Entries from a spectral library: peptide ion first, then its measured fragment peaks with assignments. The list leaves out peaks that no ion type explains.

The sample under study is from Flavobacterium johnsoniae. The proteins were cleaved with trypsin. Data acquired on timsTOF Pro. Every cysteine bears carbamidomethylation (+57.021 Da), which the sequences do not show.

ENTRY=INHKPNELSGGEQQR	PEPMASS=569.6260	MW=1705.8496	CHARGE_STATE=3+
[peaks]
[347.179,7.5] <b3-H2O>
[417.215,8.5] <b7²⁺>
[454.230,6.3] <int(PNEL)>
[473.757,8.2] <b8²⁺>
[493.297,2.3] <b4>
[541.263,2.8] <int(PNELS)>
[563.953,31.2] <precursor-NH3³⁺>
[617.309,7.9] <y5>
[674.323,58.8] <y6>
[702.841,10.3] <b13²⁺>
[761.353,39.6] <y7>
[874.423,6.0] <y8>
[1003.474,3.8] <y9>
[1214.591,7.3] <y11>
[1706.851,100.0] <precursor>
//
Est. probability: 99%

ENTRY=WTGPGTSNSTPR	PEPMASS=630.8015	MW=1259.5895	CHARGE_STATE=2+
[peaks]
[256.132,3.5] <int(TGP)>
[272.169,3.9] <y2>
[288.136,17.0] <b2>
[327.148,5.0] <b3-H2O>
[450.219,6.5] <y9-NH3²⁺>
[460.256,5.2] <y4>
[537.764,13.2] <y11²⁺>
[574.289,2.5] <y5>
[621.794,5.5] <precursor-H2O²⁺>
[661.333,9.9] <y6>
[762.373,13.4] <y7>
[819.403,4.3] <y8>
[916.447,21.9] <y9>
[955.455,2.4] <y10-H2O>
[956.430,3.5] <y10-NH3>
[973.471,100.0] <y10>
[989.438,3.5] <b10>
[1074.523,6.6] <y11>
//
Est. probability: 99%

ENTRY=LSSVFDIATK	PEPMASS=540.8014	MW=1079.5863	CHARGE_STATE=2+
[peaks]
[248.159,7.5] <y2>
[270.142,7.1] <b3-H2O>
[319.197,4.3] <y3>
[432.285,3.6] <y4>
[475.247,3.6] <y9-H2O²⁺>
[531.792,6.3] <precursor-H2O²⁺>
[547.310,21.4] <y5>
[676.371,4.6] <y6-H2O>
[694.375,100.0] <y6>
[793.444,16.9] <y7>
[862.466,6.4] <y8-H2O>
[880.476,52.4] <y8>
[967.495,35.8] <y9>
//
Est. probability: 99%